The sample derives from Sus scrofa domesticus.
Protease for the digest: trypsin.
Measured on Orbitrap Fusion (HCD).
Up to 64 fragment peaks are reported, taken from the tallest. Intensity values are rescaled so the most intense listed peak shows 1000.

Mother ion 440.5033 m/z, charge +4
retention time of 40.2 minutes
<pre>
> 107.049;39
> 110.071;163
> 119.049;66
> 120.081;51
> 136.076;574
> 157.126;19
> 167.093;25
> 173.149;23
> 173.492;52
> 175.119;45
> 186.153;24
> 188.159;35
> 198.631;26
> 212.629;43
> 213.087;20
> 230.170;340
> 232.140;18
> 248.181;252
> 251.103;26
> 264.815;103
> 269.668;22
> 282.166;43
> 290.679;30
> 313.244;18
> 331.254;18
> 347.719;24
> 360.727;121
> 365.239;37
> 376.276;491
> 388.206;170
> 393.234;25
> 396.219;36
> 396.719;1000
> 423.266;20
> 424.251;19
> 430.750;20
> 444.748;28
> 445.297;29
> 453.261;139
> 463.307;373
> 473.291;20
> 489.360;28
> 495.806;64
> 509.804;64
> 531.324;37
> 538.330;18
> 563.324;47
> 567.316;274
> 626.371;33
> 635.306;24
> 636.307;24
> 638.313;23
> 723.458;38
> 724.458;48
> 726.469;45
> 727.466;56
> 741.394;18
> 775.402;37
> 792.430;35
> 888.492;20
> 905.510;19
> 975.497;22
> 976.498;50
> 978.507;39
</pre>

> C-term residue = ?
That is lysine (K).

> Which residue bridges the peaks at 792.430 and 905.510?
Spacing 113.080 -> leucine or isoleucine (L/I), residue mass 113.084.

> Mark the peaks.
396.72 → b4^2
136.08 → Imm-Y
376.28 → y1
463.31 → y2
230.17 → tag ion
567.32 → b7^2
388.21 → b4-NH3^2
110.07 → Imm-H
453.26 → b5^2
264.82 → b4^3
509.80 → b6^2
563.32 → b2-NH3
212.63 → b1^2
282.17 → b2-NH3^2
775.40 → b4-NH3
792.43 → b4
626.37 → y3
290.68 → b2^2
445.30 → y2-H2O
444.75 → b5-NH3^2
251.10 → internal YS
888.49 → b5-NH3
213.09 → internal PD
905.51 → b5
424.25 → b1
741.39 → y4

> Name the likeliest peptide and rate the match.
[TMT6plex]-H[Carbamidomethyl]RPDLIDYSK[TMT6plex] (prob. 0.90)

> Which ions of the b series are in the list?
b1, b2, b4, b5, b6 and b7.

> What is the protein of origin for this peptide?
Actinin alpha 2 (ACTN2, A0A8D1QD64), residues 193 to 202.

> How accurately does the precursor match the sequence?
That is an error of +0.6 ppm, since the calculated m/z is 440.5030.

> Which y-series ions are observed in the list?
y1, y2, y3 and y4.